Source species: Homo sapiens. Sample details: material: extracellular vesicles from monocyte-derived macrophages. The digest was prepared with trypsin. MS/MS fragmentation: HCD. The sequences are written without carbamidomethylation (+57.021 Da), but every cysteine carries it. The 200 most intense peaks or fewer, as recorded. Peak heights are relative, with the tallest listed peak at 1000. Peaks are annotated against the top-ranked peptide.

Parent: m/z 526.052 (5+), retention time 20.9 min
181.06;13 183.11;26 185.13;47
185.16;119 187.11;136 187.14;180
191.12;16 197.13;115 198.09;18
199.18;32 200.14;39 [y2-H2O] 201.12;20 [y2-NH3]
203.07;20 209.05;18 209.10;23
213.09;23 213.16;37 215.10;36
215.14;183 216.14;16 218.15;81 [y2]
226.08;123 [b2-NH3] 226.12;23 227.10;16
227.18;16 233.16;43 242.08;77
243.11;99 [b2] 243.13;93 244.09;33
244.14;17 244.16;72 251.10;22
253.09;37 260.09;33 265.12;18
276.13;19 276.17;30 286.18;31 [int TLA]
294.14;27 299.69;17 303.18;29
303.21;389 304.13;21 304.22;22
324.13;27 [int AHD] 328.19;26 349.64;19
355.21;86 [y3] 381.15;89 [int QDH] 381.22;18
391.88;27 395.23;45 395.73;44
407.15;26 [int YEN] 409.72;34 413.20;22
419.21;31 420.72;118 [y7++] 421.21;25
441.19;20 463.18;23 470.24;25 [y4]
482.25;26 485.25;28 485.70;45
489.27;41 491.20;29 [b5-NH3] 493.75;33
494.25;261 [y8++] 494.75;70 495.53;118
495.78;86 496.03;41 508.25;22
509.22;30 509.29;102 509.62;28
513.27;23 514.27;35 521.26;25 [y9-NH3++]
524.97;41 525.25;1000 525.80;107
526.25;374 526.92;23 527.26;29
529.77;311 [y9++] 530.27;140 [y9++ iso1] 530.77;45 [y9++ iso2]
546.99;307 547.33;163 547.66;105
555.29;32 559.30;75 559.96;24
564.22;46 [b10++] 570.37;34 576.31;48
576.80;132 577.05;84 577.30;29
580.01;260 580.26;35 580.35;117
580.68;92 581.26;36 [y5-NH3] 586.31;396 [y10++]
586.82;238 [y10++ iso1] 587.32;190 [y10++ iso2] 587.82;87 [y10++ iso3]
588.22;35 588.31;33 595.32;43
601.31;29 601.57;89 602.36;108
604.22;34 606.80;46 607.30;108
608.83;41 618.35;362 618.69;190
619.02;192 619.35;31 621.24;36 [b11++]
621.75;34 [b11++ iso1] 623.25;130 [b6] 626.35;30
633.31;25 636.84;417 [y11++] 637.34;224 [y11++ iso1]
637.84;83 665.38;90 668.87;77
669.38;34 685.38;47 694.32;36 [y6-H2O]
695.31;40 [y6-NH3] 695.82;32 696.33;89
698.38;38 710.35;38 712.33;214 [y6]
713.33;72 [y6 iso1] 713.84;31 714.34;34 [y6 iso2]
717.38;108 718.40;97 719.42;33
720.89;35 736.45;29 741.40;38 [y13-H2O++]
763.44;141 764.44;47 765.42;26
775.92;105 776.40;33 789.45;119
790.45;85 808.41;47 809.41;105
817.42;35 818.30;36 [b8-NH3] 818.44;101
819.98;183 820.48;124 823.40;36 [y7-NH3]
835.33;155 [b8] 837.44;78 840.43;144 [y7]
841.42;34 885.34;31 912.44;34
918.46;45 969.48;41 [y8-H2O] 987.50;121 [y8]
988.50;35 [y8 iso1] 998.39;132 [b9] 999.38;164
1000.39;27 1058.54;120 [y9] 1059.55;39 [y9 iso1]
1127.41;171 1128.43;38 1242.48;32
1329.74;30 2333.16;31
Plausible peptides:
#1 NQGAHDPDYENITLAFKNQDHAK [99%]
Modified residues: none
Molecular formula: C113H168N34O39
Monoisotopic mass: 2625.2208 Da
Share of listed intensity explained: 31%
Protein's organism: Homo sapiens
Order taken from the database: N1-Q2, G3-D6, P7-D8, N18-Q19, A22-K23